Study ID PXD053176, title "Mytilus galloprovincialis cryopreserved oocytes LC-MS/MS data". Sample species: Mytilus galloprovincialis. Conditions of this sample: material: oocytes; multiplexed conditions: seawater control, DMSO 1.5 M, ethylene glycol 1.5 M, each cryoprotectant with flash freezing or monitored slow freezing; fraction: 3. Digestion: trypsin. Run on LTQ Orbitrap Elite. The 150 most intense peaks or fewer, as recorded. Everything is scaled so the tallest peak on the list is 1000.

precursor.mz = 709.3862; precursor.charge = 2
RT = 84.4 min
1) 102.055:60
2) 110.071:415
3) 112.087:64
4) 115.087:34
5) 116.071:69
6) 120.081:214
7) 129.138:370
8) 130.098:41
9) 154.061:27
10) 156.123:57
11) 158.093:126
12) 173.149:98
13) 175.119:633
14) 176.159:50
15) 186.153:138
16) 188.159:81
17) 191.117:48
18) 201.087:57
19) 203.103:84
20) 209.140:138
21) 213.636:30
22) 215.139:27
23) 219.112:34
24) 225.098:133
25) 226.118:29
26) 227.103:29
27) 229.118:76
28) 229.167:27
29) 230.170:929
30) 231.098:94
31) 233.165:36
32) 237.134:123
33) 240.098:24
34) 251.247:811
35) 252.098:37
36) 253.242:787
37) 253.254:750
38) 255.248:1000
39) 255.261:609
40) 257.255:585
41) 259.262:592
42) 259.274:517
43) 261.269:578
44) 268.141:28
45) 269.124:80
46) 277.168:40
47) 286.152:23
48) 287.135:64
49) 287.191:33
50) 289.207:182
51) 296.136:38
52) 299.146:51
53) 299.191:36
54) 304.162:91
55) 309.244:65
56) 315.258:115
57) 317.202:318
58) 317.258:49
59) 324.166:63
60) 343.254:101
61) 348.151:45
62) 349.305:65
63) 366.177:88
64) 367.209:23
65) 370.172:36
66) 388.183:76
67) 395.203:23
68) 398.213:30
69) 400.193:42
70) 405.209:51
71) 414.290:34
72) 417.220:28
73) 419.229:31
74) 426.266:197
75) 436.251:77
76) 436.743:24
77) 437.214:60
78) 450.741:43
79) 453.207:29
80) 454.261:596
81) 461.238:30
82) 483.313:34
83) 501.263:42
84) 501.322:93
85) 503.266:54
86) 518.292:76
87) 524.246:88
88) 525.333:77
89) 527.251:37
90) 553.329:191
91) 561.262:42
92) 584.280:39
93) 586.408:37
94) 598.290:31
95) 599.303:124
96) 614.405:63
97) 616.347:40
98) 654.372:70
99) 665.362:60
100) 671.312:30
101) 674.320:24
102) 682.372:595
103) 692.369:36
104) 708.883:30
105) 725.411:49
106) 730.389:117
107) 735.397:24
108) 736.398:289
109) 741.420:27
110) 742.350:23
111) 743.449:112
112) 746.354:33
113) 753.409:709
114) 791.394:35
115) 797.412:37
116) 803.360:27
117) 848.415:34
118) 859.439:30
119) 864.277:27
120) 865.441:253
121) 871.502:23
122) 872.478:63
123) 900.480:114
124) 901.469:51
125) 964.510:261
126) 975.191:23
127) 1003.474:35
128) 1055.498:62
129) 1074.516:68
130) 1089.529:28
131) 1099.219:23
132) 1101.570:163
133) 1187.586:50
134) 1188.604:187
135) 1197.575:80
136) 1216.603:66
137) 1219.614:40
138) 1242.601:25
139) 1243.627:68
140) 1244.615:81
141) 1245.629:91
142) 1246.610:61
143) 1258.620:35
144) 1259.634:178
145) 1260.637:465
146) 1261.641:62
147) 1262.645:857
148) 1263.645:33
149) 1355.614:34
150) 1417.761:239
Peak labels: {"230.170": "cleaved tag", "753.409": "b5", "175.119": "y1", "454.261": "b2", "682.372": "b4", "110.071": "imm H", "129.138": "reporter ion", "317.202": "b1", "736.398": "y6", "964.510": "y8", "865.441": "y7", "1417.761": "parent", "120.081": "imm F", "426.266": "a2", "553.329": "b3", "289.207": "a1", "1101.570": "y9", "158.093": "y1-NH3", "900.480": "b6", "304.162": "y2", "366.177": "int. HVE", "436.251": "b2-H2O", "525.333": "a3", "518.292": "y4", "388.183": "y3-NH3", "654.372": "a4", "112.087": "imm R-NH3", "287.135": "y2-NH3", "872.478": "a6", "102.055": "imm E", "437.214": "int. HVEA", "665.362": "y5", "405.209": "y3", "725.411": "a5", "450.741": "b6 2+", "501.263": "y4-NH3", "848.415": "y7-NH3", "461.238": "int. EAFL", "735.397": "b5-H2O", "286.152": "y2-H2O"}
Rank 1: [TMT6plex]-SHVEAFLTER
How sure: 99%
Error: +1.0 ppm
Bond coverage: 9 of 9
Protein match: VWFD domain-containing protein (MGAL_10B092382A, A0A8B6HNF8)
Position in protein: 1798-1807
Protein's organism: Mytilus galloprovincialis
Order not fixed by the main ion series: none
Probably co-isolated: [TMT6plex]-LASLEQENQR [z=2] - b2 414.290, y3 417.220, b3 501.322, b4 614.405, y5 674.320, b5 743.449, y6 803.360, y8 1003.474, y9 1074.516